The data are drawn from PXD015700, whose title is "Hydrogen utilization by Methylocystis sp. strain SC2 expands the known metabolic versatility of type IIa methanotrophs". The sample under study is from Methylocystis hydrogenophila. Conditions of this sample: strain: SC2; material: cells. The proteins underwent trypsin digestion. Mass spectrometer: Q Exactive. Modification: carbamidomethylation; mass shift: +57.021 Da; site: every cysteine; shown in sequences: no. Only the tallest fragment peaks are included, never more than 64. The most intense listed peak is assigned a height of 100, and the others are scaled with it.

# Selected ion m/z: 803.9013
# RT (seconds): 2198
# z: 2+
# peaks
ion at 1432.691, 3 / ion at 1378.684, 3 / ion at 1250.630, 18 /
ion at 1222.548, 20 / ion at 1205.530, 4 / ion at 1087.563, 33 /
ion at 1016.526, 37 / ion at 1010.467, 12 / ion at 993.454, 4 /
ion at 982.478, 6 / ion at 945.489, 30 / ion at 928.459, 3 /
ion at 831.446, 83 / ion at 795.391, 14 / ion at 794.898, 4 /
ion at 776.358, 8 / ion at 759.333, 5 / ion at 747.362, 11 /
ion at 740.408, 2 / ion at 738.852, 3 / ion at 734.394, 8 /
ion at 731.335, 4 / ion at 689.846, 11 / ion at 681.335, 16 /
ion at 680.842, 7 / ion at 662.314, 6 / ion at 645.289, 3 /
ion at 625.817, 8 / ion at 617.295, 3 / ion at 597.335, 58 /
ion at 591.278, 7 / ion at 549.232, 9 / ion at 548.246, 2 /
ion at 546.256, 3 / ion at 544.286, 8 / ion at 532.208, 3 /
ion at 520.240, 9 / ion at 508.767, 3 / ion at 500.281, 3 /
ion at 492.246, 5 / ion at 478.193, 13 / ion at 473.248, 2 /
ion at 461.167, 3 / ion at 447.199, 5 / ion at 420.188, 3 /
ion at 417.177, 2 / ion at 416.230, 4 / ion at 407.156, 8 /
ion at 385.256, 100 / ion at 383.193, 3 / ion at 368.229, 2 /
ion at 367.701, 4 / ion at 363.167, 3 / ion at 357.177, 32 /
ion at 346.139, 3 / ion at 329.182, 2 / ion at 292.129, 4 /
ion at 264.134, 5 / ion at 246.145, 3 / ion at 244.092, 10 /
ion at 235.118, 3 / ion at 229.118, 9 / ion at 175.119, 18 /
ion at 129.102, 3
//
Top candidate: IDQYAANPHPDPIR, probability 0.99
Mods: none
Chemical formula: C71H107N21O22
Theoretical neutral mass: 1605.7900 Da
Mass error: -1.2 ppm
Bonds covered: 12 of 13
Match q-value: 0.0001
From protein: NADH-quinone oxidoreductase subunit F (nuoF, A0ABX6EIA7)
Identified fragments:
| m/z | ion |
|---|---|
| 175.119 | y1 |
| 229.118 | b2 |
| 235.118 | int. PH |
| 244.092 | int. DQ |
| 264.134 | int. QY-28 |
| 292.129 | int. QY |
| 329.182 | a3 |
| 357.177 | b3 |
| 363.167 | int. QYA |
| 368.229 | y3-17 |
| 385.256 | y3 |
| 407.156 | int. DQY |
| 416.230 | y7(2+) |
| 420.188 | int. YAAN |
| 447.199 | int. PHPD |
| 473.248 | y8(2+) |
| 478.193 | int. DQYA |
| 492.246 | a4 |
| 500.281 | y4 |
| 508.767 | y9(2+) |
| 520.240 | b4 |
| 544.286 | y10(2+) |
| 591.278 | b5 |
| 597.335 | y5 |
| 625.817 | y11(2+) |
| 645.289 | b6-17 |
| 662.314 | b6 |
| 680.842 | y12-18(2+) |
| 681.335 | y12-17(2+) |
| 689.846 | y12(2+) |
| 734.394 | y6 |
| 738.852 | y13-17(2+) |
| 747.362 | y13(2+) |
| 759.333 | b7-17 |
| 776.358 | b7 |
| 794.898 | parent-18(2+) |
| 795.391 | parent-17(2+) |
| 831.446 | y7 |
| 928.459 | y8-17 |
| 945.489 | y8 |
| 982.478 | a9 |
| 1010.467 | b9 |
| 1016.526 | y9 |
| 1087.563 | y10 |
| 1205.530 | b11-17 |
| 1222.548 | b11 |
| 1250.630 | y11 |
| 1378.684 | y12 |
| 1432.691 | b13 |